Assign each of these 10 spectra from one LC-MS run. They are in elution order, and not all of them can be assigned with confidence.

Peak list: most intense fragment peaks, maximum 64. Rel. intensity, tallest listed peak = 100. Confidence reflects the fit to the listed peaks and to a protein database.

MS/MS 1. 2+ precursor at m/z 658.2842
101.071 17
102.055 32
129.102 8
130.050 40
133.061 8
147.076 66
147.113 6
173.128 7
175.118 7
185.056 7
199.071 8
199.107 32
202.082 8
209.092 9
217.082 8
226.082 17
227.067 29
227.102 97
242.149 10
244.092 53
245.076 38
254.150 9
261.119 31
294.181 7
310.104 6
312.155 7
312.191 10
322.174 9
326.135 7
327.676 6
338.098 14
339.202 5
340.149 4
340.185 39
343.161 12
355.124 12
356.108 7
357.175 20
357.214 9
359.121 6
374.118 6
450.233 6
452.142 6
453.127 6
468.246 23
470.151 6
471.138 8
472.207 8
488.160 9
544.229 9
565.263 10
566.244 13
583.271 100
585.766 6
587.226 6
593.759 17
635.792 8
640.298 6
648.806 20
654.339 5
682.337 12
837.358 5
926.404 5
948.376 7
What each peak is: 147.076 = y1, 261.119 = y2, 227.102 = b2, 340.185 = b3, 468.246 = b4, 583.271 = b5, 682.337 = b6, 926.404 = b8, 130.050 = y1-17, 244.092 = y2-17, 488.160 = y4-17, 209.092 = b2-18, 322.174 = b3-18, 450.233 = b4-18, 565.263 = b5-18, 566.244 = b5-17, 199.107 = a2, 312.191 = a3, 217.082 = ED-28 internal, 227.067 = ED-18 internal, 242.149 = LQ internal, 245.076 = ED internal, 343.161 = QDV internal, 356.108 = EDE-18 internal, 357.175 = LQD internal, 359.121 = DEN internal, 374.118 = EDE internal, 101.071 = imm Q, 102.055 = imm E
Peptide call: (+26)-EALQDVEDENQ (fairly high)
PTMs: an acetaldehyde adduct on the N-terminus
Taxon: Mus musculus
Precursor neutral mass: 1314.554 Da
Order not shown by the fragments: E1-A2, E7-D8

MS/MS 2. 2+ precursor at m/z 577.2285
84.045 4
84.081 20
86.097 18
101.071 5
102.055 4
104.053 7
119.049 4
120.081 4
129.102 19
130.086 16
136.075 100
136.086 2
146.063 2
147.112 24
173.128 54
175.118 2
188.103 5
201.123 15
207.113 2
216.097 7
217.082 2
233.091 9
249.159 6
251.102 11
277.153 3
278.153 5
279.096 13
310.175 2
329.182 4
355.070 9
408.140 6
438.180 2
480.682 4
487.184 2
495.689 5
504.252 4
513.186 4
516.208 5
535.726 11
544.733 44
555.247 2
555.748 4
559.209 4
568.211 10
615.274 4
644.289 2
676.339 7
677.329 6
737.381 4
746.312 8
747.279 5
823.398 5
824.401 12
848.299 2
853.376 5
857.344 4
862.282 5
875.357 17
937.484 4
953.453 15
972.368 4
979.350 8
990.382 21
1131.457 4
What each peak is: 147.112 = y1, 278.153 = y2, 516.208 = y4, 615.274 = y5, 746.312 = y6, 875.357 = y7, 438.180 = y7^2+, 990.382 = y8, 495.689 = y8^2+, 279.096 = b2, 408.140 = b3, 129.102 = y1-18, 130.086 = y1-17, 857.344 = y7-18, 972.368 = y8-18, 487.184 = y8-17^2+, 251.102 = a2, 84.045 = imm E-18, 84.081 = imm K-17, 102.055 = imm E, 104.053 = imm M, 136.075 = imm Y
Peptide call: YDEMVESMK and a sodium ion in place of a proton (+21.982 Da), position not fixed by the fragments (fairly high)
Taxon: Mus musculus
Precursor neutral mass: 1152.442 Da

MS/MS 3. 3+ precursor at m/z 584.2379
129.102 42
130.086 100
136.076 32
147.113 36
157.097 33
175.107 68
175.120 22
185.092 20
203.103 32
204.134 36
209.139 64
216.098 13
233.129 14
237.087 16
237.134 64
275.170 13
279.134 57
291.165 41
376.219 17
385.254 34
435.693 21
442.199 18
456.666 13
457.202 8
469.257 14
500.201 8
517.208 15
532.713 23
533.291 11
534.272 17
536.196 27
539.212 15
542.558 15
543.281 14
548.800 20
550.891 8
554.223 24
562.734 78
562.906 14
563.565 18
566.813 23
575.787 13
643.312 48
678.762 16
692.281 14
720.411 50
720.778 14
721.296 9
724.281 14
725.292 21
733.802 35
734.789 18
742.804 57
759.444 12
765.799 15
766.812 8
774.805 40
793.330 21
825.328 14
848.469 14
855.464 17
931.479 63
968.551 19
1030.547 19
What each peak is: 147.113 = y1, 204.134 = y2, 291.165 = y3, 533.291 = y5, 724.281 = y12^2+, 774.805 = y13^2+, 825.328 = y14^2+, 203.103 = b2, 129.102 = y1-18, 130.086 = y1-17, 692.281 = y12-64^2+, 742.804 = y13-64^2+, 765.799 = y13-18^2+, 793.330 = y14-64^2+, 185.092 = b2-18, 175.107 = a2, 562.906 = parent-64^3+
Peptide call: TTTNEELEDM(ox)LESGK + a calcium ion in place of two protons (+37.947 Da) (site open) (fairly high)
Taxon: Mus musculus
Precursor neutral mass: 1749.692 Da

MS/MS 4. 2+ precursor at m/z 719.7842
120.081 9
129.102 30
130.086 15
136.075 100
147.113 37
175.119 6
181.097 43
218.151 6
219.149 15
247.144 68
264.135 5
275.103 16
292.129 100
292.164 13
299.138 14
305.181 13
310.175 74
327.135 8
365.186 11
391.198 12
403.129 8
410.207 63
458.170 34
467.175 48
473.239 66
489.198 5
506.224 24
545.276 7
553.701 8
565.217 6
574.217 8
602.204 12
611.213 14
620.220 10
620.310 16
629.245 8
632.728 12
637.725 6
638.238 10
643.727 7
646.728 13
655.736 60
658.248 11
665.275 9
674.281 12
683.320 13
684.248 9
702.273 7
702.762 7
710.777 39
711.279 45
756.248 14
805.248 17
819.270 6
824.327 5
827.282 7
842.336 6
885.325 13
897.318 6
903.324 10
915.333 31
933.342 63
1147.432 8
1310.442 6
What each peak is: 147.113 = y1, 218.151 = y2, 305.181 = y3, 683.320 = y6, 933.342 = y8, 467.175 = y8^2+, 1147.432 = y10, 574.217 = y10^2+, 292.129 = b2, 391.198 = b3, 506.224 = b4, 756.248 = b6, 827.282 = b7, 129.102 = y1-18, 130.086 = y1-17, 819.270 = y7-17, 915.333 = y8-18, 458.170 = y8-18^2+, 565.217 = y10-18^2+, 629.245 = y11-18^2+, 275.103 = b2-17, 489.198 = b4-17, 264.135 = a2, 710.777 = parent-18^2+, 120.081 = imm F, 136.075 = imm Y, 711.279 = parent-18^2+ 13C
Peptide call: YQVDPDAC(cam)FSAK plus a calcium ion in place of two protons (+37.947 Da), site not determined (fairly high)
Taxon: Mus musculus
Precursor neutral mass: 1437.554 Da

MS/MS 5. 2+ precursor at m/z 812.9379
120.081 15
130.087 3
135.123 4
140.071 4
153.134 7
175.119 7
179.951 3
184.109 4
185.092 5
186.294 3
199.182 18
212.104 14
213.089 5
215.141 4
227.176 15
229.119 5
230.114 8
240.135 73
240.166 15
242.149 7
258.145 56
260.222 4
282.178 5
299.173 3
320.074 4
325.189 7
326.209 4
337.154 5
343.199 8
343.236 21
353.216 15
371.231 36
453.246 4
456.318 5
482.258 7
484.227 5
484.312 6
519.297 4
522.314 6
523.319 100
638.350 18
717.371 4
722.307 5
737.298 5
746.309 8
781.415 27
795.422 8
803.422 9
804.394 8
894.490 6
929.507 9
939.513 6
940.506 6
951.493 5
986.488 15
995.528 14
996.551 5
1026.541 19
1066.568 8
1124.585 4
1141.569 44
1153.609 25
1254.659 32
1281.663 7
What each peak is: 153.134 = y1, 240.166 = y2, 523.319 = y5, 638.350 = y6, 939.513 = y9, 1026.541 = y10, 1141.569 = y11, 1254.659 = y12, 258.145 = b3, 371.231 = b4, 484.312 = b5, 135.123 = y1-18, 240.135 = b3-18, 353.216 = b4-18, 343.236 = a4, 456.318 = a5, 185.092 = PS internal, 199.182 = LL-28 internal, 213.089 = DP internal, 215.141 = TI internal, 227.176 = LL internal, 229.119 = ID internal
Peptide call: GSLLIDSSTIDPSVSK(+6) (high)
PTMs: a heavy SILAC label on K16
Elemental formula: C63[13C]6H119N17O27
Taxon: Mus musculus
Precursor neutral mass: 1623.861 Da
Order not shown by the fragments: G1-L3, S8-I10, P12-V14

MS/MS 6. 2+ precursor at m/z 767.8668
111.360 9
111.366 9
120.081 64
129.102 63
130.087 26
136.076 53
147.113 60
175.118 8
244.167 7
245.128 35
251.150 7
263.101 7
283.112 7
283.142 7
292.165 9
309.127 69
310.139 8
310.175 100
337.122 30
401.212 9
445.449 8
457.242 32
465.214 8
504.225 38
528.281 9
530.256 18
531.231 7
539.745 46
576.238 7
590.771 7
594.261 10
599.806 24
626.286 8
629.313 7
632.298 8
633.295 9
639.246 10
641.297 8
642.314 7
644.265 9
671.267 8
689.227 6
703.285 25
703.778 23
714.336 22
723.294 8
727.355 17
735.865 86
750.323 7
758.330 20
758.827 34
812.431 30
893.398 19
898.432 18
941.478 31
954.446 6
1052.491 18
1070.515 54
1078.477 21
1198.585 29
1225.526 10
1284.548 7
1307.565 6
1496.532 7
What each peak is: 147.113 = y1, 310.175 = y2, 457.242 = y3, 528.281 = y4, 642.314 = y5, 812.431 = y7, 941.478 = y8, 1070.515 = y9, 599.806 = y10^2+, 337.122 = b2, 465.214 = b3, 594.261 = b4, 723.294 = b5, 893.398 = b7, 504.225 = b8^2+, 1078.477 = b9, 539.745 = b9^2+, 129.102 = y1-18, 130.087 = y1-17, 292.165 = y2-18, 1052.491 = y9-18, 576.238 = b4-18, 531.231 = b9-17^2+, 309.127 = a2, 120.081 = imm F, 136.076 = imm Y
Peptide call: (ac)-MYKEEGLNAFYK (fairly high)
PTMs: acetylation on the N-terminus
Elemental formula: C71H103N15O21S
Taxon: Mus musculus
Precursor neutral mass: 1533.719 Da
Order not shown by the fragments: M1-Y2, G6-L7

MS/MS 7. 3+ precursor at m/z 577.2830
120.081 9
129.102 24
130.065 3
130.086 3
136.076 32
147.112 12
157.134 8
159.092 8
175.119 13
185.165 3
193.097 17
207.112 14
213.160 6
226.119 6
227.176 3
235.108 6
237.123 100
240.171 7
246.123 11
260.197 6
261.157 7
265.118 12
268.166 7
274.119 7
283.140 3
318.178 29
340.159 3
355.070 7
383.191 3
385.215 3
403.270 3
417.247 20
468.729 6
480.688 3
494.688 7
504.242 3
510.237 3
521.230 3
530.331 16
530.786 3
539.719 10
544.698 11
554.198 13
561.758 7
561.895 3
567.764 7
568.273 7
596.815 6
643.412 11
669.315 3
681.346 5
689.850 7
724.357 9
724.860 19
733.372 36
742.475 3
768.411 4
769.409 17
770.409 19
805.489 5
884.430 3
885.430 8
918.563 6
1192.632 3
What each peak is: 147.112 = y1, 261.157 = y2, 318.178 = y3, 417.247 = y4, 530.331 = y5, 643.412 = y6, 742.475 = y7, 1192.632 = y11, 596.815 = y11^2+, 689.850 = y12^2+, 733.372 = y13^2+, 265.118 = b2, 129.102 = y1-18, 130.086 = y1-17, 681.346 = y12-17^2+, 724.357 = y13-18^2+, 724.860 = y13-17^2+, 237.123 = a2, 185.165 = VL-28 internal, 213.160 = VL internal, 227.176 = LL internal, 246.123 = SW-28 internal, 274.119 = SW internal, 136.076 = imm Y, 159.092 = imm W
Peptide call: TYSWDNAQVLLVGNK with a sodium ion in place of a proton (+21.982 Da) (unlocalised) (medium) / TYSWDNAQVILVGNK + a sodium ion in place of a proton (+21.982 Da) (site open) (very low)
Precursor neutral mass: 1728.827 Da

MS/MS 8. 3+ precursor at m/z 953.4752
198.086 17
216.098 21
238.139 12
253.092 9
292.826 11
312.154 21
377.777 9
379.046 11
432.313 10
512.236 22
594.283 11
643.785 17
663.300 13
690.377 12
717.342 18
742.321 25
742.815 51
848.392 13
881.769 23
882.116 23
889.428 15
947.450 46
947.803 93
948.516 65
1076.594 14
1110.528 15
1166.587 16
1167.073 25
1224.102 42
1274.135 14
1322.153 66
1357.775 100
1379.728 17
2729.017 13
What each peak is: 512.236 = y4, 1076.594 = y9, 1357.775 = y12, 1166.587 = y21^2+, 1224.102 = y22^2+, 1322.153 = y24^2+, 216.098 = b2, 198.086 = b2-18, 742.321 = b14-18^2+, 742.815 = b14-17^2+, 947.803 = parent-17^3+, 253.092 = HD internal, 312.154 = PVD internal
Peptide call: QSPVDIDTATAQHDPALQPLLISYDK and a sodium ion in place of a proton (+21.982 Da), position not fixed by the fragments (low)
Precursor neutral mass: 2857.404 Da

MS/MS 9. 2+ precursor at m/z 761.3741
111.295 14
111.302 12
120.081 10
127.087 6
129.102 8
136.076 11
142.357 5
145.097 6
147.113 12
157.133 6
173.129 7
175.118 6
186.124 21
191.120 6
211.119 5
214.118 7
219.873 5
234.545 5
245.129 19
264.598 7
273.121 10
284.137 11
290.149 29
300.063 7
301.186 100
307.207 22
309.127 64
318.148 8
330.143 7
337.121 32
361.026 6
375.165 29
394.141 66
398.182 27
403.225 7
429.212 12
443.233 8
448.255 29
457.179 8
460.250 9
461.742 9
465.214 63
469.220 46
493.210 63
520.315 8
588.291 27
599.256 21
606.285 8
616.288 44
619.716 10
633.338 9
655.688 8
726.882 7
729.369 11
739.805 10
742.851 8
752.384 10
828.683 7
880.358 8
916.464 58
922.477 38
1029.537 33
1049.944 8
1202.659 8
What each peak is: 147.113 = y1, 301.186 = y3, 448.255 = y4, 633.338 = y6, 916.464 = y8, 1029.537 = y9, 337.121 = b2, 394.141 = b3, 493.210 = b4, 606.285 = b5, 129.102 = y1-18, 186.124 = y2-18, 273.121 = b2-64, 330.143 = b3-64, 429.212 = b4-64, 588.291 = b5-18, 309.127 = a2, 465.214 = a4, 752.384 = parent-18^2+, 245.129 = FP internal, 284.137 = PW internal, 398.182 = PWN internal, 469.220 = PWNA internal, 616.288 = PWNAF internal, 120.081 = imm F, 136.076 = imm Y
Peptide call: (+26)-M(ox)YGVLPWNAFPGK (medium)
Precursor neutral mass: 1520.734 Da

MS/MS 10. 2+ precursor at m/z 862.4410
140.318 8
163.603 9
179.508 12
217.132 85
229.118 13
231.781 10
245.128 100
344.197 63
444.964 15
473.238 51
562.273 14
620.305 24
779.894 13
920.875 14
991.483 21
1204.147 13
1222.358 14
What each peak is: 991.483 = y8, 245.128 = b2, 344.197 = b3, 473.238 = b4, 620.305 = b5, 217.132 = a2, 229.118 = VE internal
Peptide call: (+26)-AFVEFLTDEIKEEK (low)
Precursor neutral mass: 1722.867 Da

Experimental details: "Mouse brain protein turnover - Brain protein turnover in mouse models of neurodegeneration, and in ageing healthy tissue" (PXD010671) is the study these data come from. The biological material was derived from Mus musculus. Recorded for this sample: medium: heavy lysine (13C6-lysine) diet. Digestion was done with trypsin. The mass spectrometer used was Q Exactive, with HCD as the fragmentation method.